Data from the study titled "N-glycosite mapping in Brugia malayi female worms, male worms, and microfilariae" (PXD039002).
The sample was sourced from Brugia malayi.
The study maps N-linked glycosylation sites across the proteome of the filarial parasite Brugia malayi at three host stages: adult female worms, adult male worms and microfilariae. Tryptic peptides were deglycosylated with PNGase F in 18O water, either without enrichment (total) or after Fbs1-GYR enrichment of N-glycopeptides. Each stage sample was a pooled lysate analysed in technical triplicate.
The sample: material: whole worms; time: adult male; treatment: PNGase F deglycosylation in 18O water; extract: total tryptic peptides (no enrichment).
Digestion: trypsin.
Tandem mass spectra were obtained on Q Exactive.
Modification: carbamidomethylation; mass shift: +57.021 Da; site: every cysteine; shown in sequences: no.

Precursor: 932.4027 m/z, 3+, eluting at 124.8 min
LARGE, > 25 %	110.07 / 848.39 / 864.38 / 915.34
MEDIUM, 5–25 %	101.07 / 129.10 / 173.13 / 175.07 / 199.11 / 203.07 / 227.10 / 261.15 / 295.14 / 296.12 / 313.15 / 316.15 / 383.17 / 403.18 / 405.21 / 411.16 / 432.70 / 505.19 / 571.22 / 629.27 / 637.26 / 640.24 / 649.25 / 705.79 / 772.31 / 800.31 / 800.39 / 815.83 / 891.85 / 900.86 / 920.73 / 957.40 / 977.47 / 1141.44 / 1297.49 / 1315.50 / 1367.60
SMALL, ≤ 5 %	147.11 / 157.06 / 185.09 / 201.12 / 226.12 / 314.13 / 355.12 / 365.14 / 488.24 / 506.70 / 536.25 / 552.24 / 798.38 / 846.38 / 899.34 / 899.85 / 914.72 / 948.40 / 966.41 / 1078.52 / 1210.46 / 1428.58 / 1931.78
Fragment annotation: 147.11 y1 +K, 261.15 y2 +N, 405.21 y4 +GS, 552.24 y5 +M(+15.99), 864.38 y8 +PSQ, 432.70 y8²⁺, 977.47 y9 +I, 1078.52 y10 +T, 1367.60 y13 +DSS, 203.07 b2 +DS, 411.16 b4 +AH, 637.26 b6 +PE, 800.31 b7 +Y, 915.34 b8 +D, 506.70 b9²⁺ +P, 1141.44 b10 +E, 571.22 b10²⁺, 1315.50 b12 +SS, 1428.58 b13 +I, 772.31 b14²⁺ +D, 815.83 b15²⁺ +S, 966.41 b18²⁺ +STI, 129.10 y1-H2O, 488.24 y5-CH4SO, 800.39 y8-CH4SO, 846.38 y8-H2O, 1210.46 b11-H2O, 1297.49 b12-H2O, 649.25 b12-H2O²⁺, 705.79 b13-H2O²⁺, 900.86 b17-H2O²⁺, 957.40 b18-H2O²⁺, 175.07 a2, 383.17 a4, 173.13 internal SI-CO, 185.09 internal PS, 199.11 internal PE-CO, 201.12 internal SI, 227.10 internal PE, 295.14 internal PSQ-H2O, 296.12 internal PES-H2O, 313.15 internal PSQ, 314.13 internal PES, 316.15 internal SID, 403.18 internal SSID, 505.19 internal PEYD, 629.27 internal PESSID, 101.07 Imm-Q, 110.07 Imm-H
Putative peptide: DSAHPEYDPESSIDSSTIPSQM(+15.99)GSNK (very high, 99%)
Formula: C114H175N31O49S
Theoretical neutral mass: 2794.1876 Da
Matched intensity: 84%
Backbone bonds with an ion: 18 of 25
Organism: Brugia malayi
Measured neutral mass: 2794.186 Da